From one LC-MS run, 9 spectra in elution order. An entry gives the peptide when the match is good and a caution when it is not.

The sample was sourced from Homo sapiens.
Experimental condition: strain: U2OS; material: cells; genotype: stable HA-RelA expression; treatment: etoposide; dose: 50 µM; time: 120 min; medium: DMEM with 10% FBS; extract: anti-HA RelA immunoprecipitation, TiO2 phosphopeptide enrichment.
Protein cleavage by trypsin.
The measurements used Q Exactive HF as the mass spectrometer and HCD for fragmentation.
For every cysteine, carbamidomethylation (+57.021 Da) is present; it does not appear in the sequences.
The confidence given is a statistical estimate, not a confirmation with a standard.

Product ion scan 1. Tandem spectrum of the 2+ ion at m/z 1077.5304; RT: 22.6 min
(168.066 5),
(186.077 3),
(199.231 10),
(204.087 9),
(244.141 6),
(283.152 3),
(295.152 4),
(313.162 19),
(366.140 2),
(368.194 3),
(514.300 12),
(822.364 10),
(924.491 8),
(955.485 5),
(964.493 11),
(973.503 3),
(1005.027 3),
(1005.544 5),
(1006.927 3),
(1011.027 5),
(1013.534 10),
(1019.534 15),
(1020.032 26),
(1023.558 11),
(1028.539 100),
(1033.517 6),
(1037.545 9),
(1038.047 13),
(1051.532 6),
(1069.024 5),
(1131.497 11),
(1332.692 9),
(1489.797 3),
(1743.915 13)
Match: RSS[Phospho]PSARPPDVPGQQPQAAK - 90%
Order not fixed by the main ion series: R1-S2, P4-R7, P8-D10, P12-Q15, P16-K20
Peak assignments: 514.300 -> y5 | 924.491 -> y9 | 1023.558 -> y10 | 1332.692 -> y13 | 1743.915 -> y17 | 244.141 -> b2 | 822.364 -> b7 | 1131.497 -> b10 | 313.162 -> b3-H3PO4 | 1033.517 -> b10-H3PO4 | 955.485 -> b19-H3PO4 2+ | 1028.539 -> p-H3PO4 2+ | 1069.024 -> p-NH3 2+ | 368.194 -> internal-PQAA

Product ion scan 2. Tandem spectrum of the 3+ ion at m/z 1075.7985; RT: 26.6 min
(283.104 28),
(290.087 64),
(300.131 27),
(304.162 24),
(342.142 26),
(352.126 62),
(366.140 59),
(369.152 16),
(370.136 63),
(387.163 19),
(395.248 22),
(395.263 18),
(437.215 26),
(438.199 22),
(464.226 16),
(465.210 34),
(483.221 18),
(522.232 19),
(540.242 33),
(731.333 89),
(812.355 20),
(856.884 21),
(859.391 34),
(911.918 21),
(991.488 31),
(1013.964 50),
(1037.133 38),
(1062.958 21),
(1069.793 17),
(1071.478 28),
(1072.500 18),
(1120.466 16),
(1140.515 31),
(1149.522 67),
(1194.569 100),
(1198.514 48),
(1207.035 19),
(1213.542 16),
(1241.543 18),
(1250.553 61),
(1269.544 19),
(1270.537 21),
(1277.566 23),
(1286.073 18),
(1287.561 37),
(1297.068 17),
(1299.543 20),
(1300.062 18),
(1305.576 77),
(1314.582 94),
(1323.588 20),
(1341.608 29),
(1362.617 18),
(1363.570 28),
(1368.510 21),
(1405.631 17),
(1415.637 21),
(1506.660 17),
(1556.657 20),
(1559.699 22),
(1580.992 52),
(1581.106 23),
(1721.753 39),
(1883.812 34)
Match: QGNSLGASDGVDNTVRPGDQGSSS[Phospho]QPNSEER - 40% or QGNSLGASDGVDNTVRPGDQGSS[Phospho]SQPNSEER - 35% or QGNSLGASDGVDNTVRPGDQGS[Phospho]SSQPNSEER - 20%
Peak assignments (first sequence): 304.162 -> y2 | 731.333 -> y6 | 859.391 -> y7 | 1062.958 -> y19 2+ | 1120.466 -> y20 2+ | 1198.514 -> y22 2+ | 1299.543 -> y24 2+ | 1363.570 -> y26 2+ | 300.131 -> b3 | 387.163 -> b4 | 1415.637 -> b15 | 1287.561 -> y12-H3PO4 | 1368.510 -> y12-NH3 | 1556.657 -> y15-H3PO4 | 856.884 -> y16-H3PO4 2+ | 1013.964 -> y19-H3PO4 2+ | 1071.478 -> y20-H3PO4 2+ | 1149.522 -> y22-H3PO4 2+ | 1207.035 -> y23-H3PO4 2+ | 1250.553 -> y24-H3PO4 2+ | 1286.073 -> y25-H3PO4 2+ | 1314.582 -> y26-H3PO4 2+ | 283.104 -> b3-NH3 | 369.152 -> b4-H2O | 370.136 -> b4-NH3 | 483.221 -> b5-NH3 | 540.242 -> b6-NH3 | 812.355 -> b9-H2O | 911.918 -> b19-H2O 2+ | 1069.793 -> p-H2O 3+

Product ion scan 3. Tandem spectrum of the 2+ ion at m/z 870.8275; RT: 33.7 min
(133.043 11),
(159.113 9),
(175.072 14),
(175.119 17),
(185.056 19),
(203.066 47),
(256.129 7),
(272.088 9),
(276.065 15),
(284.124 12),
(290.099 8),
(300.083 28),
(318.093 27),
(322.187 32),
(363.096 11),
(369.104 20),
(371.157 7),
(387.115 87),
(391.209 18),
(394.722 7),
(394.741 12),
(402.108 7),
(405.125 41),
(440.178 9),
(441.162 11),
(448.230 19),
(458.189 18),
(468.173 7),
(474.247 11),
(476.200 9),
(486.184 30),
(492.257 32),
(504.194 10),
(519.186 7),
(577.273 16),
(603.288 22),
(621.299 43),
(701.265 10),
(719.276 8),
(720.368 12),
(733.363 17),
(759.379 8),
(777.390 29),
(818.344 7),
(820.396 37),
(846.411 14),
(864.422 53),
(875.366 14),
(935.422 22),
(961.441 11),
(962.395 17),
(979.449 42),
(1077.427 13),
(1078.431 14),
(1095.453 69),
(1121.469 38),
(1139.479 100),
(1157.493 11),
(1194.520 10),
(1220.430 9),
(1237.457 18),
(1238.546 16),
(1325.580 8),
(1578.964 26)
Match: DSDSVCDSGVETS[Phospho]FR - 98%
Order not fixed by the main ion series: D1-S2, E11-S13
Peak assignments: 175.119 -> y1 | 322.187 -> y2 | 719.276 -> y5 | 818.344 -> y6 | 875.366 -> y7 | 962.395 -> y8 | 1077.427 -> y9 | 1237.457 -> y10 | 203.066 -> b2 | 318.093 -> b3 | 405.125 -> b4 | 504.194 -> b5 | 391.209 -> y3-H3PO4 | 492.257 -> y4-H3PO4 | 621.299 -> y5-H3PO4 | 701.265 -> y5-H2O | 720.368 -> y6-H3PO4 | 777.390 -> y7-H3PO4 | 864.422 -> y8-H3PO4 | 979.449 -> y9-H3PO4 | 1139.479 -> y10-H3PO4 | 1220.430 -> y10-NH3 | 1238.546 -> y11-H3PO4 | 1325.580 -> y12-H3PO4 | 185.056 -> b2-H2O | 300.083 -> b3-H2O | 387.115 -> b4-H2O | 486.184 -> b5-H2O | 175.072 -> a2 | 290.099 -> a3 | 476.200 -> a5 | 276.065 -> internal-CD | 363.096 -> internal-CDS | 133.043 -> Imm-C(cam) | 1078.431 -> y9 13C

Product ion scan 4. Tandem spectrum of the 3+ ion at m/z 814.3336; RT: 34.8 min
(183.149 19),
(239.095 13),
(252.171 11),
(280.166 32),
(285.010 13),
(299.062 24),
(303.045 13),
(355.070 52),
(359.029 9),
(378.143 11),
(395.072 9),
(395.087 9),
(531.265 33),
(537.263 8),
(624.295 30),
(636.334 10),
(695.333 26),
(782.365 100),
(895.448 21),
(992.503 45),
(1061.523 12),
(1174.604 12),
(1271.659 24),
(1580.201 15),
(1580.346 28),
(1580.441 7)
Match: CSDNSSYEEPLS[Phospho]PISASSSTSR - 90%
Order not fixed by the main ion series: C1-S12, S18-R22
Peak assignments: 537.263 -> y5 | 624.295 -> y6 | 695.333 -> y7 | 782.365 -> y8 | 895.448 -> y9 | 992.503 -> y10 | 1061.523 -> y11-H3PO4 | 531.265 -> y11-H3PO4 2+ | 1174.604 -> y12-H3PO4 | 1271.659 -> y13-H3PO4 | 636.334 -> y13-H3PO4 2+ | 378.143 -> internal-PLS[Phospho]

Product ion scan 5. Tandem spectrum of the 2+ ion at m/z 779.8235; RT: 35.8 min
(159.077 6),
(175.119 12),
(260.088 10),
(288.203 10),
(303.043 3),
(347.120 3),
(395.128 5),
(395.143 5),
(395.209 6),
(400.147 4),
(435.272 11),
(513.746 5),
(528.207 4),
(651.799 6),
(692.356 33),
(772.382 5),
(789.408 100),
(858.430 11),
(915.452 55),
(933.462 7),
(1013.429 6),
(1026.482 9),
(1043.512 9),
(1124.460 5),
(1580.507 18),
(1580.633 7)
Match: ASSGDQGS[Phospho]PPCFLR - 99%
Order not fixed by the main ion series: A1-S2, S3-Q6, G7-S8, P10-C11
Peak assignments: 175.119 -> y1 | 288.203 -> y2 | 435.272 -> y3 | 692.356 -> y5 | 789.408 -> y6 | 1013.429 -> y8 | 159.077 -> b2 | 772.382 -> y6-NH3 | 858.430 -> y7-H3PO4 | 915.452 -> y8-H3PO4 | 1043.512 -> y9-H3PO4 | 1124.460 -> y9-NH3 | 651.799 -> y12-H3PO4 2+ | 400.147 -> b5-H2O | 528.207 -> b6-H2O | 260.088 -> internal-SGD | 347.120 -> internal-SSGD

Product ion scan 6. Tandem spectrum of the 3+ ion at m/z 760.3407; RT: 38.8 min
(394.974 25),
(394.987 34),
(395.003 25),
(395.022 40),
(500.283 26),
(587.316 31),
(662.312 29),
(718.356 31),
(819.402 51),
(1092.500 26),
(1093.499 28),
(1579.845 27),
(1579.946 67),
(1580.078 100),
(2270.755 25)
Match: [Gln->pyro-Glu]-QQTQQVQS[Phospho]PVDSATMSPVER - 80% or [Gln->pyro-Glu]-QQT[Phospho]QQVQSPVDSATMSPVER - 10%
Peak assignments (first sequence): 500.283 -> y4 | 587.316 -> y5 | 718.356 -> y6 | 819.402 -> y7 | 1092.500 -> y10 | 1093.499 -> y10 13C

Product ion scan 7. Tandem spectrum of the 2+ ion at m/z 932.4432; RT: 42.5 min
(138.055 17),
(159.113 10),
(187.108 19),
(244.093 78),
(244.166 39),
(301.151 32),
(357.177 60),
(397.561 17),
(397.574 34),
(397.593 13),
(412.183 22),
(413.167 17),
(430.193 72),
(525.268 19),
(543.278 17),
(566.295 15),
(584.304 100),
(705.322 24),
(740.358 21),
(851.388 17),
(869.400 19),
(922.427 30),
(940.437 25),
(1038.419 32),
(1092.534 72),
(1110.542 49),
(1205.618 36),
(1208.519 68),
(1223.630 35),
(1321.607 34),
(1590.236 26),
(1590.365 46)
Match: SVNEILGLAESS[Phospho]PNEPK - 75% or SVNEILGLAES[Phospho]SPNEPK - 25%
Peak assignments (first sequence): 244.166 -> y2 | 584.304 -> y5 | 1038.419 -> y9 | 1208.519 -> y11 | 1321.607 -> y12 | 187.108 -> b2 | 301.151 -> b3 | 430.193 -> b4 | 543.278 -> b5 | 566.295 -> y5-H2O | 740.358 -> y7-H3PO4 | 869.400 -> y8-H3PO4 | 940.437 -> y9-H3PO4 | 1110.542 -> y11-H3PO4 | 1223.630 -> y12-H3PO4 | 412.183 -> b4-H2O | 413.167 -> b4-NH3 | 525.268 -> b5-H2O | 159.113 -> a2 | 244.093 -> internal-NE | 357.177 -> internal-NEI

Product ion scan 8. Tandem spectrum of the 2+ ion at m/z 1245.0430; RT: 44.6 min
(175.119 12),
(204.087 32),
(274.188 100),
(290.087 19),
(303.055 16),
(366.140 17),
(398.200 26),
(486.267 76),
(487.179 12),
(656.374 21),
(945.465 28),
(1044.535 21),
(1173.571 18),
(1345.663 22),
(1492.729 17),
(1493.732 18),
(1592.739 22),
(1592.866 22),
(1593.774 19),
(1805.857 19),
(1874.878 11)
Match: GSSDAVS[Phospho]PDTFTAEVSSDAVPDVR - 80% or GSS[Phospho]DAVSPDTFTAEVSSDAVPDVR - 10% or GS[Phospho]SDAVSPDTFTAEVSSDAVPDVR - 10%
Peak assignments (first sequence): 175.119 -> y1 | 274.188 -> y2 | 486.267 -> y4 | 656.374 -> y6 | 945.465 -> y9 | 1044.535 -> y10 | 1173.571 -> y11 | 1345.663 -> y13 | 1492.729 -> y14 | 1593.774 -> y15 | 1805.857 -> y17 | 1874.878 -> y18-H3PO4 | 1493.732 -> y14 13C

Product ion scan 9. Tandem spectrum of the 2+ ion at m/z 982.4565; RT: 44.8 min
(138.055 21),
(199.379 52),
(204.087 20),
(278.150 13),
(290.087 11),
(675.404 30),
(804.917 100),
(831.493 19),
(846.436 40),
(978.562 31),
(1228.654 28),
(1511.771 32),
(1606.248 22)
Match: SST[Phospho]PPGESYFGVSSLQLK - 55% or S[Phospho]STPPGESYFGVSSLQLK - 20% or SS[Phospho]TPPGESYFGVSSLQLK - 10%
Peak assignments (first sequence): 675.404 -> y6 | 831.493 -> y8 | 978.562 -> y9 | 1228.654 -> y11 | 1511.771 -> y14 | 804.917 -> y15 2+ | 846.436 -> y16-H3PO4 2+